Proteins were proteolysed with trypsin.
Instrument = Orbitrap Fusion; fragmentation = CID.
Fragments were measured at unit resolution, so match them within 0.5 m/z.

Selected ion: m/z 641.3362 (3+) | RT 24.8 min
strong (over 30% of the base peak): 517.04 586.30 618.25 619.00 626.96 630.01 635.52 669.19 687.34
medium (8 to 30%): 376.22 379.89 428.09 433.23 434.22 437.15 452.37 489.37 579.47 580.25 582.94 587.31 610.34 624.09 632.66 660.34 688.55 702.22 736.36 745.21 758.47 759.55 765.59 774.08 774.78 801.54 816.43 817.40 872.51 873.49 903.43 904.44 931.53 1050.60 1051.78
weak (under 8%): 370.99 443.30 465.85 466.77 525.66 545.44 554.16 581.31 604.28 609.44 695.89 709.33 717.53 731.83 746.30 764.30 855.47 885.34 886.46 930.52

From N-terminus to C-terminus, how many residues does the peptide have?
12 residues in total.

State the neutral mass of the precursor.
Neutral mass = 3 × (m/z − 1.00728) = 1920.987 Da.

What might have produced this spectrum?
[TMT6plex]-DNDIAMMHLEFK[TMT6plex] [90%]

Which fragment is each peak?
- 376.22: y1
- 765.59: y4
- 517.04: y6++
- 582.94: y7++
- 618.25: y8++
- 687.34: b4
- 758.47: b5
- 579.47: b8++
- 774.08: b11++
- 609.44: y8-H2O++
- 626.96: b9-H2O++
- 635.52: prec-H2O+++
- 759.55: b5 13C

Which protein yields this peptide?
Enteropeptidase (TMPRSS15, P98073), residues 874 to 885.

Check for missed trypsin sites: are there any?
Zero.

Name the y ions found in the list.
y1, y4, y6, y7 and y8.

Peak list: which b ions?
b4, b5, b8 and b11.